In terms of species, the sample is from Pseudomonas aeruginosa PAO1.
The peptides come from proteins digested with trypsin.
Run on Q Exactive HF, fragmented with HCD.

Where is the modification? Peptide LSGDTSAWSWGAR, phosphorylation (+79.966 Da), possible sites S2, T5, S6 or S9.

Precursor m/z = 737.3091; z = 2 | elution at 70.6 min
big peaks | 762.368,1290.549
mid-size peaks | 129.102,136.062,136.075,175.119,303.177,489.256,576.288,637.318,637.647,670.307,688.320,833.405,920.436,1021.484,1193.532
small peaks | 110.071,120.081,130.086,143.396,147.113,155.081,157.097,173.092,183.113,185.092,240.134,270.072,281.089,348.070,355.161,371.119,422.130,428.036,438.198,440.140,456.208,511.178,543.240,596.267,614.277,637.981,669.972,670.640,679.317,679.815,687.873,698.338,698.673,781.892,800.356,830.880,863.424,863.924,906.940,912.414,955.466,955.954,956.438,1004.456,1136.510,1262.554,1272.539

It is on S2, making the peptide LS[+79.9663]GDTSAWSWGAR. b2 at 281.089, y9 at 1021.484 and y11 at 1193.532 can be explained by S2 but not by T5. On the basis of y8 at 920.436, y9 at 1021.484 and y11 at 1193.532, the site that fits is S2, not S6. Take y5 at 576.288, y6 at 762.368 and y8 at 920.436: this evidence fits S2 and not S9.

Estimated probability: 99%
Peak identities: y1 = 175.119 | b2-H3PO4 = 183.113 | b3-H3PO4 = 240.134 | b2 = 281.089 | y3 = 303.177 | b4-H3PO4 = 355.161 | b5-H3PO4 = 456.208 | y4 = 489.256 | b6-H3PO4 = 543.240 | y5 = 576.288 | b7-H3PO4 = 614.277 | precursor-H3PO4^2 = 688.320 | y6 = 762.368 | b8-H3PO4 = 800.356 | y7 = 833.405 | y8 = 920.436 | y9-NH3 = 1004.456 | y9 = 1021.484 | y10 = 1136.510 | y11 = 1193.532 | y12-H3PO4 = 1262.554